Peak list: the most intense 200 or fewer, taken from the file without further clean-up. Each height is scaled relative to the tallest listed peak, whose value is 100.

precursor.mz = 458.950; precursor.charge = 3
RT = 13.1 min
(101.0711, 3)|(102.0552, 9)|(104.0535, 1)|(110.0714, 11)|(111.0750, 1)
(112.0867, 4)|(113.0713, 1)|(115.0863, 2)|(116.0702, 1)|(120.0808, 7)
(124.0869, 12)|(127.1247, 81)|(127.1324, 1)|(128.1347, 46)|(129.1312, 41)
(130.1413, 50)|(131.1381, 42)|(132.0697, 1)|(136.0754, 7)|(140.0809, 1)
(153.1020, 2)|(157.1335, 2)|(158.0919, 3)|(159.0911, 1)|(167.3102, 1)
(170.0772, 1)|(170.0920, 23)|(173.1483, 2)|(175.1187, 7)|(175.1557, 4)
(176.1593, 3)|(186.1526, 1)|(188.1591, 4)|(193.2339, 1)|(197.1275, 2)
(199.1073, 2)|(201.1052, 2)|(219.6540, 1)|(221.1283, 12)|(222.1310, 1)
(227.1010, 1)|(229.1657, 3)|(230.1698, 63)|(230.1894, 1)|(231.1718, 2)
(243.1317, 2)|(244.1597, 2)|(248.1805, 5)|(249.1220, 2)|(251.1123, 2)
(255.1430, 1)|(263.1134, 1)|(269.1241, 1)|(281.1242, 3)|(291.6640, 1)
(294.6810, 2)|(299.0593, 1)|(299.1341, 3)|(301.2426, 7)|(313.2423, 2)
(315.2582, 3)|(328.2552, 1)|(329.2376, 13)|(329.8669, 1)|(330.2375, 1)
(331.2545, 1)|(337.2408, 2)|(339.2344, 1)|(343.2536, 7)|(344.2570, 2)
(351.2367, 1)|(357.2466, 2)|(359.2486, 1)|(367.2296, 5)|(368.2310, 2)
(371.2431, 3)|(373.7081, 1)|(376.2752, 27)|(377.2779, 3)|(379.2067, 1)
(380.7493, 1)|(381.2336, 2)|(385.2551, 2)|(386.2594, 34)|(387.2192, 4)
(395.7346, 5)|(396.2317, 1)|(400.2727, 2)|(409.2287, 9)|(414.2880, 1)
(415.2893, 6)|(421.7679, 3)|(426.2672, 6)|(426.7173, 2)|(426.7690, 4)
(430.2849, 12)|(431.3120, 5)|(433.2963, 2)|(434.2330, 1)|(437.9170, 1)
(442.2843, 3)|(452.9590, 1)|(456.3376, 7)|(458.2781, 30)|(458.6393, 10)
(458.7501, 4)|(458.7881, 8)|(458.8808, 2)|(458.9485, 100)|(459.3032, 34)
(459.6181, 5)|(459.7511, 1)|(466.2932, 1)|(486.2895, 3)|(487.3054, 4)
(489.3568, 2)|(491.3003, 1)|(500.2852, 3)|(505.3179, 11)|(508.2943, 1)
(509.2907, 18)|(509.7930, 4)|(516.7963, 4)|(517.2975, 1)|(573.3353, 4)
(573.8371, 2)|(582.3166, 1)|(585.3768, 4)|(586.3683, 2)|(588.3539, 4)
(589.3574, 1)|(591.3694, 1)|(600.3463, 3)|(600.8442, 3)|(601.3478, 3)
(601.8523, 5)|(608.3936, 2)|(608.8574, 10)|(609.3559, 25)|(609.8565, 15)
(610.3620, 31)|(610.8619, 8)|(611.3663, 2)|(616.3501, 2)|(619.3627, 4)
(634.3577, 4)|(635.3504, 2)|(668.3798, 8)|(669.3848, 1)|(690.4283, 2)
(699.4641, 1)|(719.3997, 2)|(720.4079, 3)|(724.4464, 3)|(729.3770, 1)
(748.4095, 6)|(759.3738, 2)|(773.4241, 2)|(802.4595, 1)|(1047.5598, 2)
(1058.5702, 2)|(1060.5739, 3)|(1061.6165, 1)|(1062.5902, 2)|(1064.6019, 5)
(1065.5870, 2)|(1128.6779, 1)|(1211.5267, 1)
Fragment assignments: y(1) (376.2752), y(2) (505.3179), y(3) (634.3577), y(4)++ (395.7346), y(6)++ (516.7963), b(1) (343.2536), b(2) (456.3376), b(3) (585.3768), b(4)++ (371.2431), b(6)++ (500.2852), y(1)-NH3 (359.2486), y(2)-H2O (487.3054), y(2)-H2O++ (244.1597), y(3)-H2O (616.3501), y(4)-NH3++ (387.2192), b(4)-NH3 (724.4464), a(1) (315.2582), p+++ (458.9485), immonium E (102.0552), immonium R-NH3 (112.0867), whole tag (230.1698), tag reporter (127.1247), tag reporter (127.1324), tag reporter (128.1347), tag reporter (129.1312), tag reporter (130.1413), tag reporter (131.1381), whole tag 13C (231.1718), b(1) 13C (344.2570), y(1) 13C (377.2779), y(6)++ 13C (517.2975)
First choice: (+229.16)-LLEREEK(+229.16)
ID confidence: 0.90
Not ruled out: (+229.16)-IIEREEK(+229.16) (0.10)
The I/L forms fit the peaks equally well.
Mods: a TMT 6/10/11-plex tag on the N-terminus and a TMT 6/10/11-plex tag on K7; Calculated mass: 1373.8284 Da; Intensity explained: 48%; Bonds covered: 6 of 6; Measured neutral mass: 1373.828 Da

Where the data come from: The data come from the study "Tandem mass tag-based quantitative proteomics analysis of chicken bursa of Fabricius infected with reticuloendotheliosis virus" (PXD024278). The sample material stems from Gallus gallus. Recorded for this sample: strain: specific-pathogen-free chicken; material: bursa of Fabricius; fraction: 5. Protease used: trypsin. Spectra were recorded on Q Exactive Plus using HCD fragmentation.